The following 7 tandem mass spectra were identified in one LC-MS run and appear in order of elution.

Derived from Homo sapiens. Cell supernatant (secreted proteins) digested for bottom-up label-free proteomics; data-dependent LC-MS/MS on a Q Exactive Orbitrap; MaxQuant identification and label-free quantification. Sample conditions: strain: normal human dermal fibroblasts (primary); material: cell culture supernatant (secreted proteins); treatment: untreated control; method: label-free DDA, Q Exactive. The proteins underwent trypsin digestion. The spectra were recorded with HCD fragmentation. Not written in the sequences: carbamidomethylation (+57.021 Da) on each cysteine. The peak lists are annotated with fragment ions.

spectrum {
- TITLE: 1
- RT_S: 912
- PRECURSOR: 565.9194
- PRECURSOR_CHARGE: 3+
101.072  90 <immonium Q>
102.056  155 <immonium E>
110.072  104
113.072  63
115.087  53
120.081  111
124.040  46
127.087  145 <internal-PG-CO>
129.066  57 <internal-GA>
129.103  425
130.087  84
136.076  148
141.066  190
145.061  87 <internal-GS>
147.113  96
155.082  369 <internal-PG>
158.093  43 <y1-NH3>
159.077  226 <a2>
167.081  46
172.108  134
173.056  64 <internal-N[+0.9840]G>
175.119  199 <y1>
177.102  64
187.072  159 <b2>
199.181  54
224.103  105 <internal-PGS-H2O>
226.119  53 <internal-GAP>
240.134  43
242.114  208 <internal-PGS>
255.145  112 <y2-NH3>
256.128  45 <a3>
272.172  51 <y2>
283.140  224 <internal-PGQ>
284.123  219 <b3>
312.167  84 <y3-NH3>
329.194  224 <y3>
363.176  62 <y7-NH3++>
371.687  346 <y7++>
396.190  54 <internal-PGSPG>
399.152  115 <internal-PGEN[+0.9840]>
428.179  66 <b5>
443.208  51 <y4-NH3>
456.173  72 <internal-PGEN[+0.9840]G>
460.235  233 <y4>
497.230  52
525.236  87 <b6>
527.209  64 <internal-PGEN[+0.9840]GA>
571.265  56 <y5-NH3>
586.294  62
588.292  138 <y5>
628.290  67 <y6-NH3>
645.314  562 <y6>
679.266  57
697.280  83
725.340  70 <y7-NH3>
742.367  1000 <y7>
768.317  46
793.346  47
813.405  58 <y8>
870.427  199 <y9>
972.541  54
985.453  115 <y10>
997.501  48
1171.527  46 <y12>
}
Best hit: GEPGSPGEN[+0.9840]GAPGQMGPR
Chance of being right: 99%

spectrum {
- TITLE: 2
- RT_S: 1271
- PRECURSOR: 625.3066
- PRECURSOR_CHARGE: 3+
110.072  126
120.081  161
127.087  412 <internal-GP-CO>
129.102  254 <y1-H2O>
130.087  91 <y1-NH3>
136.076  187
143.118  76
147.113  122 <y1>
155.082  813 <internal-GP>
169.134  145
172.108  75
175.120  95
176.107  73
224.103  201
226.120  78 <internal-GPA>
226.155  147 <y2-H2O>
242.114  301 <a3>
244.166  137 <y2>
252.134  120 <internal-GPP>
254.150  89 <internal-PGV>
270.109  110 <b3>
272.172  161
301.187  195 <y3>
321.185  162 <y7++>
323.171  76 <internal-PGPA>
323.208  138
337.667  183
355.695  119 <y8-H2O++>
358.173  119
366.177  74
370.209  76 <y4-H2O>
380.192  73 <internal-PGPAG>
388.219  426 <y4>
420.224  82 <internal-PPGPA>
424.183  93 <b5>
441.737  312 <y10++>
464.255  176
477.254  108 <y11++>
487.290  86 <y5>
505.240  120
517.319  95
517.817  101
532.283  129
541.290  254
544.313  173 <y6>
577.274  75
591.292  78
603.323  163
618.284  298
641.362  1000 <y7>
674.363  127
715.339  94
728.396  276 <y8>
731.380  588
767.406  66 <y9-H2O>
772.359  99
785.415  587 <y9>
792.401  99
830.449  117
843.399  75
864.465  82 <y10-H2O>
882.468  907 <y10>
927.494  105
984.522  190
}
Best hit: DGPPGPAGNTGAPGSPGVSGPK
Chance of being right: 99%

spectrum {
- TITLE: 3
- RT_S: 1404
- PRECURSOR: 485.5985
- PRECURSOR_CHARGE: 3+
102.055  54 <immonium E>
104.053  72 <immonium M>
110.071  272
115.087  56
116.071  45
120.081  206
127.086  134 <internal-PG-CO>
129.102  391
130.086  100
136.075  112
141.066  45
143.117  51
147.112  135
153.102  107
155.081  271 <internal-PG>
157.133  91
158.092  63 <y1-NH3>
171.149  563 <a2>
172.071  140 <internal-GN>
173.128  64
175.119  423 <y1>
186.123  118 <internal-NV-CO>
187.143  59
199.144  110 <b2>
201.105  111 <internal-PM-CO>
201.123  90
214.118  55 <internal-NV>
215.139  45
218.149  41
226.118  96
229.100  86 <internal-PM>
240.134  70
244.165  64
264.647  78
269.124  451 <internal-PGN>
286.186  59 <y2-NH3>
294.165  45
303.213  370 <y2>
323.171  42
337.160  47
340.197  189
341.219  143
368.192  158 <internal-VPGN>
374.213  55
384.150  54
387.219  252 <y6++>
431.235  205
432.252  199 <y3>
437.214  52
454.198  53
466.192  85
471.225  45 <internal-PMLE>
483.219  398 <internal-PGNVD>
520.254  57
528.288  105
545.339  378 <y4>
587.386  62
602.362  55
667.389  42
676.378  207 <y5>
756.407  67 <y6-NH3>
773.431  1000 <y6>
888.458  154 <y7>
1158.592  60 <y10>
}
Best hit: VVPGNVDPMLEKR at M+1
Chance of being right: 90%

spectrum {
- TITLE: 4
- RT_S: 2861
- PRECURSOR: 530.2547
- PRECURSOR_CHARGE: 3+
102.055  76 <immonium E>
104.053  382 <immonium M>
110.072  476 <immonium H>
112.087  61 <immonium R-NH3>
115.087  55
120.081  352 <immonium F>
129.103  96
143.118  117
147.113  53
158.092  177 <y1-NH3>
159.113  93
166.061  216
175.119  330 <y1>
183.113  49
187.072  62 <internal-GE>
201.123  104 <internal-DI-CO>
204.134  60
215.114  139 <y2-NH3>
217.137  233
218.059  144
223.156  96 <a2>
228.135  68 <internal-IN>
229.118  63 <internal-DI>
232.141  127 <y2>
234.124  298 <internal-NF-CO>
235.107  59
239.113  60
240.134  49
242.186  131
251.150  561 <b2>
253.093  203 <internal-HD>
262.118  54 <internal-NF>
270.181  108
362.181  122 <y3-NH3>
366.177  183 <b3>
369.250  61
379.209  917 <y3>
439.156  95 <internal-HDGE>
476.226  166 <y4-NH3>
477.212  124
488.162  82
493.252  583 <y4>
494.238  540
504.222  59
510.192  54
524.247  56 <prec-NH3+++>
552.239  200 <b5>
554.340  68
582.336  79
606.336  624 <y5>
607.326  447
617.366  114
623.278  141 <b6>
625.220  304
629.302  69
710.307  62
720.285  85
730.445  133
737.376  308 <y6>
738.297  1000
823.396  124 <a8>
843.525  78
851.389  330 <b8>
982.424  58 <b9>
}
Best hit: IHDGEADIMINFGR at M+1
Chance of being right: 90%

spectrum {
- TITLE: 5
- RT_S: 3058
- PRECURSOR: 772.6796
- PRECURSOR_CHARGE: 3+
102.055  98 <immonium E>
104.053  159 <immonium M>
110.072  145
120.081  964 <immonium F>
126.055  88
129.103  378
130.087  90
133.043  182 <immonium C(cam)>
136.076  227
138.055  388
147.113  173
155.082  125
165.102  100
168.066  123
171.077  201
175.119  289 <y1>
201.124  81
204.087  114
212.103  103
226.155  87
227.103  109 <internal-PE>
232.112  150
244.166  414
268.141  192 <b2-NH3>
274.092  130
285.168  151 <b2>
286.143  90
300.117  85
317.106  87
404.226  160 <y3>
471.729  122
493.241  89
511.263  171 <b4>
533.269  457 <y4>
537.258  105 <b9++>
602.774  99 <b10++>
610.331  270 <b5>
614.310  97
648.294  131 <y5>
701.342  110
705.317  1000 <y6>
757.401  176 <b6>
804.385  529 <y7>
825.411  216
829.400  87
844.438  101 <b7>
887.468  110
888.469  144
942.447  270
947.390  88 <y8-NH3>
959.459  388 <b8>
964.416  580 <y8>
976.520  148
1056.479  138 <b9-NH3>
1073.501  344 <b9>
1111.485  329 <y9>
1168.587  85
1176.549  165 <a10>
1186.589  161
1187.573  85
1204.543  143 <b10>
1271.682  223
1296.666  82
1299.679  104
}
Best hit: QRPEVFSDNMFCVGDETQR at M+1
Chance of being right: 90%

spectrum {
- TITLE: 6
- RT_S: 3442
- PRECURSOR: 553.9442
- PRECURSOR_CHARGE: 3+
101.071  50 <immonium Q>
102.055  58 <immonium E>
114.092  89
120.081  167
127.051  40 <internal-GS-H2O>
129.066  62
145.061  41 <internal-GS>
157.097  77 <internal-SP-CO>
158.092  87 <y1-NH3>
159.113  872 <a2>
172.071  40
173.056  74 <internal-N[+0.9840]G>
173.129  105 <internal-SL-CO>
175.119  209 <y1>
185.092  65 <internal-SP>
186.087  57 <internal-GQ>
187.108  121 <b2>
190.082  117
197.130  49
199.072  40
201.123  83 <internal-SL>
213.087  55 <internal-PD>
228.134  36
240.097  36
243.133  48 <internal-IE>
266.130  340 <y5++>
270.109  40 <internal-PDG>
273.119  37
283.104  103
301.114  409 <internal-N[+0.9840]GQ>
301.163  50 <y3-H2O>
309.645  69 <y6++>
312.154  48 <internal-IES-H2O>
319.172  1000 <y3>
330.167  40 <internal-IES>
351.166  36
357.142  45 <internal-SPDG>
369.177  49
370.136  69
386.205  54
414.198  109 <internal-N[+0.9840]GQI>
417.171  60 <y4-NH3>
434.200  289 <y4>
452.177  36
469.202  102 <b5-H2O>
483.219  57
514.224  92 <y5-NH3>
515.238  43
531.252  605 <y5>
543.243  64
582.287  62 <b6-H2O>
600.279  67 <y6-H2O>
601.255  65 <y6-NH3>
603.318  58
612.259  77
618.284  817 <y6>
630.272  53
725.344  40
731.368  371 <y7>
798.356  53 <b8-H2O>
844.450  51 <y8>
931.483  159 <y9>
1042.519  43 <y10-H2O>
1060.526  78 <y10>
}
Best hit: SVN[+0.9840]GQIESLISPDGSR
Chance of being right: 85%
Runners-up: SVNGQ[+0.9840]IESLISPDGSR, probability 15%
Same sequence; the site is what is uncertain.

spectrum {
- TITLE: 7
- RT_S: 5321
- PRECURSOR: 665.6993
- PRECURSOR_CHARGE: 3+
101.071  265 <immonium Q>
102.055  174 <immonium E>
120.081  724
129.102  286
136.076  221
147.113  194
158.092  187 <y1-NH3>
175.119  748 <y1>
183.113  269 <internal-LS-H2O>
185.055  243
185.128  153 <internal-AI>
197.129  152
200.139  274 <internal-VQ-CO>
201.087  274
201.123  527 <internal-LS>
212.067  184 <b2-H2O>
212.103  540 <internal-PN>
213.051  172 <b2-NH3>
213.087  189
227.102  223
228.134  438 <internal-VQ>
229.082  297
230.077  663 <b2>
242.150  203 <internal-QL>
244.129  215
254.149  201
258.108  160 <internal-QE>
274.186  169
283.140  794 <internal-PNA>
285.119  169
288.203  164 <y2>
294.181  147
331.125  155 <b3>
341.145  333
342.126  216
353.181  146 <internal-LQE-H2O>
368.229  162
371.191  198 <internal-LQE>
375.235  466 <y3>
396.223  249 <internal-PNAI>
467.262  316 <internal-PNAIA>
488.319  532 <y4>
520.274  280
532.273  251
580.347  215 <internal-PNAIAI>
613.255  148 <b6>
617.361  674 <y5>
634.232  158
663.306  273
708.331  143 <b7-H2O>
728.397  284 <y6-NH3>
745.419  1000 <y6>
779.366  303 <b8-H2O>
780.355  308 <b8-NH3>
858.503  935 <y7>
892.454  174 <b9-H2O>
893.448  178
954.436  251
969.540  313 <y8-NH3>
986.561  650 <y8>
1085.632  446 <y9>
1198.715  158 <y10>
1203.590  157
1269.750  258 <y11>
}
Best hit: DNTPNAIAIVQLQELSLR
Chance of being right: 99%